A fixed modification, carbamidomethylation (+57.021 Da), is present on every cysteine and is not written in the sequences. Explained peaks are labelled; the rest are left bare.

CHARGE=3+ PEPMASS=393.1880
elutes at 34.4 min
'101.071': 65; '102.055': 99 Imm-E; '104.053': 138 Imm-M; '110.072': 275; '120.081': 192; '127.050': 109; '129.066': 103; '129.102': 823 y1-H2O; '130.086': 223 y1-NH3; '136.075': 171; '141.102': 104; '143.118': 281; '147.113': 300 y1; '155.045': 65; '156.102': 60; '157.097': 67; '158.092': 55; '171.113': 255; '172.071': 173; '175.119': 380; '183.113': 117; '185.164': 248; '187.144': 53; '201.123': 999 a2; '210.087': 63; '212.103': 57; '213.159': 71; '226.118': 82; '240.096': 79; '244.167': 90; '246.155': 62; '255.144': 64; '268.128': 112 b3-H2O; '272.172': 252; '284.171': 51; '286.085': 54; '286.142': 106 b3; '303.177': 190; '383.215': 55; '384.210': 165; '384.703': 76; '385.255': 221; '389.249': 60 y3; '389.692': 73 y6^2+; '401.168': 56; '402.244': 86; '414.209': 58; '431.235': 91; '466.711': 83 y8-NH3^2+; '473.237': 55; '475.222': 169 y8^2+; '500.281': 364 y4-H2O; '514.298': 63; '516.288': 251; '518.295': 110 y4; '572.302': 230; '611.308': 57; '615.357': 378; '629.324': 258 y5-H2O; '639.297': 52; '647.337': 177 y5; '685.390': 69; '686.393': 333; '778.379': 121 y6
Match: DLGNMEENKK
Assignment confidence: high, 99%
Chemical formula: C47H80N14O19S
Calculated monoisotopic mass: 1176.5445 Da
Bonds covered: 7 of 9
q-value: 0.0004
Protein match: CD166 antigen (Alcam, Q61490)
Location: 564-573
Species: Mus musculus
Stretches of unproven order: D1-L2, N8-K9

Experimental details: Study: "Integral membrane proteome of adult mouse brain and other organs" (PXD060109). Source species: Mus musculus. Conditions of this sample: genotype: wild type; material: spleen; extract: integral membrane fraction (carbonate-extracted); time: adult. Protease: trypsin.